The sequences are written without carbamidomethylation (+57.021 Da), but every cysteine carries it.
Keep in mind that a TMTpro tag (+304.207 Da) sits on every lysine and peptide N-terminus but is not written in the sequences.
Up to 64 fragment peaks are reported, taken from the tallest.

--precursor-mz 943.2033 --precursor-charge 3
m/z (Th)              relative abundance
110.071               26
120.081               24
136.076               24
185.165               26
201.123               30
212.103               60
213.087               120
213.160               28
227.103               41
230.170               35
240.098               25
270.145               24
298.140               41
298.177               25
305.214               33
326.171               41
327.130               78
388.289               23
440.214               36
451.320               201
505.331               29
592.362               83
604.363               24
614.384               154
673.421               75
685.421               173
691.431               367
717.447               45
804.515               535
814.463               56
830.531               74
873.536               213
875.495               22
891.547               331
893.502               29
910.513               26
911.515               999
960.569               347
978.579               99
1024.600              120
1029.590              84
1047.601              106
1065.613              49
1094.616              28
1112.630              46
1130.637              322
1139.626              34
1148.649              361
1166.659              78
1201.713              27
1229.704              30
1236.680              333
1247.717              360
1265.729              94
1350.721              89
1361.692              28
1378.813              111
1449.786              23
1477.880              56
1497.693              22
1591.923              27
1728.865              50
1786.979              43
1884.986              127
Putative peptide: SLSVLSSSTVLVNPDIPEAYK
How sure: 0.99
PTMs: only the fixed ones
Precursor mass error: +0.2 ppm
Explained intensity: 84%
Bond coverage: 19 of 20
Taxon: Rattus norvegicus
Residues whose order the peaks leave open: S1-L2
Interpreted peaks:
451.320,y1 +K
614.384,y2 +Y
685.421,y3 +A
814.463,y4 +E
911.515,y5 +P
1024.600,y6 +I
1139.626,y7 +D
1236.680,y8 +P
1350.721,y9 +N
1449.786,y10 +V
505.331,b2 +SL
592.362,b3 +S
691.431,b4 +V
804.515,b5 +L
891.547,b6 +S
978.579,b7 +S
1065.613,b8 +S
1166.659,b9 +T
1265.729,b10 +V
1378.813,b11 +L
1477.880,b12 +V
1591.923,b13 +N
893.502,y5-H2O
673.421,b4-H2O
873.536,b6-H2O
960.569,b7-H2O
1047.601,b8-H2O
1148.649,b9-H2O
1247.717,b10-H2O
1786.979,b15-NH3
185.165,internal VL-CO
201.123,internal LS
212.103,internal NP
213.087,internal PD
213.160,internal VL
227.103,internal PE
298.140,internal PEA
326.171,internal PDI
327.130,internal NPD
440.214,internal NPDI
136.076,immonium Y
305.214,cleaved tag

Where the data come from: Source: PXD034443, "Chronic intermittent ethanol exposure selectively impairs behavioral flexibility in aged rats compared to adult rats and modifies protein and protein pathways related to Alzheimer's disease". The sample analysed here came from Rattus norvegicus. Conditions of this sample: material: hippocampus; time: young adult (8 weeks old at start); tmt mix: ethanol gavage and water gavage rats; fraction: 9. Proteins were cut into peptides with trypsin. The data come from Q Exactive HF.